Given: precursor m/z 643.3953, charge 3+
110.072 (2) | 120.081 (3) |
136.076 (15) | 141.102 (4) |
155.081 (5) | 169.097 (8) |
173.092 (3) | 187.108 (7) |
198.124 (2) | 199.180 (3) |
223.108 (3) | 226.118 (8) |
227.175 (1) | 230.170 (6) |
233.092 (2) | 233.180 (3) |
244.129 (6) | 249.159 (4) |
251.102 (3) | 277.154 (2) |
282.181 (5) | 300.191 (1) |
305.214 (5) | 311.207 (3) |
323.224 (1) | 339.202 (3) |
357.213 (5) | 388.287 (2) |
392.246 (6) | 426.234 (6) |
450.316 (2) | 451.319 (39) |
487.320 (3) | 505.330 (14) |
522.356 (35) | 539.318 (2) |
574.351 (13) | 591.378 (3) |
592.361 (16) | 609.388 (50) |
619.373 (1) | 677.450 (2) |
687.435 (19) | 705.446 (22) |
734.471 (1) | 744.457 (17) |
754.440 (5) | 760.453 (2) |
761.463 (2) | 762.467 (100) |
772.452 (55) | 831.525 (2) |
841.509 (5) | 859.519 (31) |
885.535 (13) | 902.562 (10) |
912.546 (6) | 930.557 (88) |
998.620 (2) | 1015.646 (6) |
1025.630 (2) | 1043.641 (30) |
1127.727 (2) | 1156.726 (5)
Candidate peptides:
1) [+304.2071]-SLSLGPALIYSAK[+304.2071]: 0.99
Modifications: a TMTpro tag on the N-terminus and a TMTpro tag on K13
Formula: C77[13C]14H152N16[15N]4O24
Monoisotopic mass: 1927.1639 Da
Share of listed intensity explained: 92%
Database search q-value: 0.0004
Neutral mass: 1927.164 Da
Assignments:
ion	m/z
b5	762.467
b7	930.557
y4	772.452
y3	609.388
y1	451.319
y2	522.356
b6	859.519
b8	1043.641
b4	705.446
b4-H2O	687.435
b5-H2O	744.457
b3	592.361
imm Y	136.076
b2	505.330
b3-H2O	574.351
y5	885.535
a7	902.562
int. PA	169.097
int. GPA	226.118
b7-H2O	912.546
a8	1015.646
b1	392.246
y4-H2O	754.440
int. GP	155.081
b6-H2O	841.509
intact tag	305.214
b9	1156.726
int. PAL	282.181
int. PA-CO	141.102
int. IY-CO	249.159
int. YS	251.102
int. LGPA	339.202
int. YS-CO	223.108
int. LI-CO	199.180
b2-H2O	487.320
y3-H2O	591.378
a4	677.450
a6	831.525
int. IY	277.154
b8-H2O	1025.630
int. YS-H2O	233.092
y12-NH3^2	760.453
y6	998.620
a5	734.471
int. LI	227.175

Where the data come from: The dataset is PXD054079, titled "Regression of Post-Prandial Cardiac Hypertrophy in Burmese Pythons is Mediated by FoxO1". Sample from Python bivittatus. Sample conditions: material: heart ventricle tissue; mixed: pooled feeding timepoints (TMT multiplex). Cleaved with trypsin. MS used: Q Exactive HF-X. Multiply charged fragments may be listed at their singly charged m/z, since the data were charge-deconvoluted.